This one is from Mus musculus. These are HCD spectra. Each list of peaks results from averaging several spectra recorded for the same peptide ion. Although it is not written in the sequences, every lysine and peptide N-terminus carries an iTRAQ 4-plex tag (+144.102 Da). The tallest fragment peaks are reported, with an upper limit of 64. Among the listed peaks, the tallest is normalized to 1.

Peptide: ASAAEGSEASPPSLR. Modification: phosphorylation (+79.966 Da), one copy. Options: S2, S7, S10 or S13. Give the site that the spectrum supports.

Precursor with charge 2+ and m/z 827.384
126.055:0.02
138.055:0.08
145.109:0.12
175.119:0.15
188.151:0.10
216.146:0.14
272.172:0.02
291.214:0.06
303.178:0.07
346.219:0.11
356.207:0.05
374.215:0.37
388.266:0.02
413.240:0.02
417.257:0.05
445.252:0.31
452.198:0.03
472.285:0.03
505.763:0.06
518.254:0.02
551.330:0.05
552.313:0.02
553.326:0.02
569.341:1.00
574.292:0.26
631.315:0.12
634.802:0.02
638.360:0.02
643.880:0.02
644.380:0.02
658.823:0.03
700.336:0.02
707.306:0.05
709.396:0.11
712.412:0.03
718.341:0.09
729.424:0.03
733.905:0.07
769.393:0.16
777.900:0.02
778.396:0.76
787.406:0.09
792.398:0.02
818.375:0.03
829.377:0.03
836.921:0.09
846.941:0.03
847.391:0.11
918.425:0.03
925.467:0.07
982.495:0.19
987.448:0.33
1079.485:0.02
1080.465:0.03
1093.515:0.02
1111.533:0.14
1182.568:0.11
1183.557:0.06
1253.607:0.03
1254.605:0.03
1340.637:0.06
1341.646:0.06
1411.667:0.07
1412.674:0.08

On the basis of b7 at 718.341, b8 at 847.391 and b9 at 918.425, the site that fits is S10, not S7. Judged by y4 at 472.285 and y5 at 569.341, the fit is to S10 and not to S13. Ion evidence (b3 at 374.215, b4 at 445.252 and b5 at 574.292) fits S10, not S2. Position of the modification: S10. Written out: ASAAEGSEAS(+79.97)PPSLR.

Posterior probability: 99%
What each peak is: 175.119 (y1), 472.285 (y4), 569.341 (y5), 1080.465 (y10), 216.146 (b1), 303.178 (b2), 374.215 (b3), 445.252 (b4), 574.292 (b5), 631.315 (b6), 718.341 (b7), 847.391 (b8), 918.425 (b9), 551.330 (y5-H2O), 552.313 (y5-NH3), 638.360 (y6-H3PO4), 709.396 (y7-H3PO4), 925.467 (y9-H3PO4), 982.495 (y10-H3PO4), 1111.533 (y11-H3PO4), 1182.568 (y12-H3PO4), 1253.607 (y13-H3PO4), 1340.637 (y14-H3PO4), 356.207 (b3-H2O), 700.336 (b7-H2O), 829.377 (b8-H2O), 987.448 (b10-H3PO4), 188.151 (a1), 346.219 (a3), 417.257 (a4), 778.396 (parent-H3PO4++), 818.375 (parent-H2O++), 145.109 (whole tag), 1183.557 (y12-H3PO4 isotope), 1254.605 (y13-H3PO4 isotope), 1341.646 (y14-H3PO4 isotope)